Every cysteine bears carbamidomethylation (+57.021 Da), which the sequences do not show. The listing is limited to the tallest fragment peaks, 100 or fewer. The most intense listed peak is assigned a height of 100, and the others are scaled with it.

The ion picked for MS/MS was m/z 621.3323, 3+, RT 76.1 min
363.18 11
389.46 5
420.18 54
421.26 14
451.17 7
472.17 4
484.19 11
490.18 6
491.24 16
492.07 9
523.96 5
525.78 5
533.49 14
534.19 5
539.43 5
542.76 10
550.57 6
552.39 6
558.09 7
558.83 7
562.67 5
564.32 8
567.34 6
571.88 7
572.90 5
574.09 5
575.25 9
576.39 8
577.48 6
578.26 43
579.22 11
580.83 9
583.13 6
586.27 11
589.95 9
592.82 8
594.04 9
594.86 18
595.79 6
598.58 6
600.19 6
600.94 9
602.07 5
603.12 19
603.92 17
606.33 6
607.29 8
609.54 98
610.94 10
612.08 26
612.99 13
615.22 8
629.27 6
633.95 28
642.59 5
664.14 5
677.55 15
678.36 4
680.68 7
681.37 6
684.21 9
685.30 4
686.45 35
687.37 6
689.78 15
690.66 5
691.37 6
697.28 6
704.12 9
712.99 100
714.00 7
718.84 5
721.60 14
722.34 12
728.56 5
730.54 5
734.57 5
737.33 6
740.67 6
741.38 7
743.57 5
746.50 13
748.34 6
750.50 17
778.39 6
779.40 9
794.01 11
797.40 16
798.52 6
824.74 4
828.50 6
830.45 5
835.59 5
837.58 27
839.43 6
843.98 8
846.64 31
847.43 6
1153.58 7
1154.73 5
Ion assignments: y3 (363.18) | y4 (420.18) | y4 isotope (421.26) | b5 (484.19) | y5 (491.24) | y11++ (533.49) | b11++ (542.76) | y6 (578.26) | y6 isotope (579.22) | b12++ (586.27) | y12++ (589.95) | b13-H2O++ (633.95) | b14-H2O++ (677.55) | b7 (684.21) | b7 isotope (685.30) | b14++ (686.45) | y14++ (689.78) | y7 (691.37) | b15-H2O++ (712.99) | b15++ (722.34) | y15++ (746.50) | b16++ (750.50) | y8 (778.39) | b8-H2O (779.40) | b17++ or y16-H2O++ (794.01) | b8 (797.40) | b8 isotope (798.52) | y17-H2O++ (837.58) | y17++ (846.64) | b12-H2O (1153.58) | b12-H2O isotope (1154.73)
Interpretation: AVSLLEAIDTASLSAGSTR (prob. 99%)
Modified residues: none | Elemental formula: C78H136N22O30 | Monoisotopic mass: 1860.9793 Da | Error: -2.3 ppm | Matched intensity: 49% | Bonds covered: 11 of 18 | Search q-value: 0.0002 | Stretches of unproven order: A1-V2, S3-L4, E6-A7, D9-A11, S17-R19

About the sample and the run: Proteins were proteolysed with trypsin. Peptide fragmentation: CID. Fragment m/z values are accurate only to about 0.5.